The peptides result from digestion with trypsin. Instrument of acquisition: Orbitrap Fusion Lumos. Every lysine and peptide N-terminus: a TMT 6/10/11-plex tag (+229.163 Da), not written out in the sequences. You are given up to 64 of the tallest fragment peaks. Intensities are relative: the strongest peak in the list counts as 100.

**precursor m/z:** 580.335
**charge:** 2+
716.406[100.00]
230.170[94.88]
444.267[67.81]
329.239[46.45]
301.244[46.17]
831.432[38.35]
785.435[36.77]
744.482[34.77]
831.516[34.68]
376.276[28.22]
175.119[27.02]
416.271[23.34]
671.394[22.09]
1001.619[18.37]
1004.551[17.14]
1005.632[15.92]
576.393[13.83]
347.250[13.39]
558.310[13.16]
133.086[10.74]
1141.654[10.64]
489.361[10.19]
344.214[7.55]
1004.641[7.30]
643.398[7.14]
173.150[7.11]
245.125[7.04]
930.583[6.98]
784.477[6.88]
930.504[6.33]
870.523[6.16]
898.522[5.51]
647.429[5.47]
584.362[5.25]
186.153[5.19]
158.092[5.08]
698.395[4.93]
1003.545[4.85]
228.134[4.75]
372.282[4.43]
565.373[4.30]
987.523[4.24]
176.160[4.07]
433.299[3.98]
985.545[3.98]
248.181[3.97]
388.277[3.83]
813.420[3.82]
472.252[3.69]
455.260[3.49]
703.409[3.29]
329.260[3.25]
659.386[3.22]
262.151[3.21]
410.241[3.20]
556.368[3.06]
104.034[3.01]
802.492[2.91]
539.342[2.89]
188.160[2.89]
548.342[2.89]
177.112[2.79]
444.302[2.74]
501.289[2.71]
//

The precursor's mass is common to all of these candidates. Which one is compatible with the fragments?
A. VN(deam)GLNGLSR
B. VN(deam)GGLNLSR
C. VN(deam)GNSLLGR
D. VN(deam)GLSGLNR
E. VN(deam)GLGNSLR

Candidate B.

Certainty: 99%
Identified fragments:
158.092: y1-NH3
175.119: y1
228.134: int LN
230.170: whole tag
245.125: y2-NH3
262.151: y2
301.244: a1
329.239: b1
416.271: a2
444.267: b2
472.252: y4-NH3
501.289: b3
558.310: b4
643.398: a5
659.386: y6
671.394: b5
698.395: y7-H2O
716.406: y7
785.435: b6
813.420: y8-H2O
831.432: y8
870.523: a7
898.522: b7
985.545: b8